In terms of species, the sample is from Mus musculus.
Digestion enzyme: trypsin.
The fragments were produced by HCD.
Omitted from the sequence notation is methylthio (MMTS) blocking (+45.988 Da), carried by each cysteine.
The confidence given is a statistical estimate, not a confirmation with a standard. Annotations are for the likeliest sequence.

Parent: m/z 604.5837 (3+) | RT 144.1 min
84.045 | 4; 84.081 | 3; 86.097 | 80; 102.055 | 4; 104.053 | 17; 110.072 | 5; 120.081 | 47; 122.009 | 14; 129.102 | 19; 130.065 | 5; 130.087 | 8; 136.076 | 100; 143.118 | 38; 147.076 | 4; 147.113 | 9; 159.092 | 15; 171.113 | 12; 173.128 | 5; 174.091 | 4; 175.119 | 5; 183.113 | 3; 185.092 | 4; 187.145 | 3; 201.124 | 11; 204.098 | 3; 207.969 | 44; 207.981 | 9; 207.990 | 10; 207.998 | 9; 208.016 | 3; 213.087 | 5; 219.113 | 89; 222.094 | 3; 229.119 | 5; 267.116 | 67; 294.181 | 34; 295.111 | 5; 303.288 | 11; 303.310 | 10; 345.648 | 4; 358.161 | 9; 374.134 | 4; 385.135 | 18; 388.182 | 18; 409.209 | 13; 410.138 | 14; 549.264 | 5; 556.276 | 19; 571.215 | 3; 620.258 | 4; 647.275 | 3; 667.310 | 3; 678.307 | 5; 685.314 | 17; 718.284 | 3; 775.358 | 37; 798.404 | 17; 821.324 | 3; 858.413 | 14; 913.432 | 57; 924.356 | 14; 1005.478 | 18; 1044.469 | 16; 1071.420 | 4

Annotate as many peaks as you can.
147.113 [y1 +K], 549.264 [y4 +CRP], 678.307 [y5 +E], 775.358 [y6 +P], 388.182 [y6²⁺], 924.356 [y7 +C], 1071.420 [y8 +F], 821.324 [y13²⁺], 171.113 [b2 +AV], 129.102 [y1-H2O], 130.087 [y1-NH3], 143.118 [a2], 385.135 [internal-PDGD], 571.215 [internal-PDGDW], 718.284 [internal-PDGDWF], 84.045 [immonium E-H2O], 84.081 [immonium K-NH3], 102.055 [immonium E], 120.081 [immonium F], 159.092 [immonium W]

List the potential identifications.
AVPDGDWFCPECRPK (very strong, 99%)

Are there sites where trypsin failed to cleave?
It has none.

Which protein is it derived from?
Bromodomain adjacent to zinc finger domain protein 1A (Baz1a, O88379), residues 1185 to 1199.

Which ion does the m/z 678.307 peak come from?
m/z 678.307 is y5: the last 5 residues (ECRPK), charge 1+.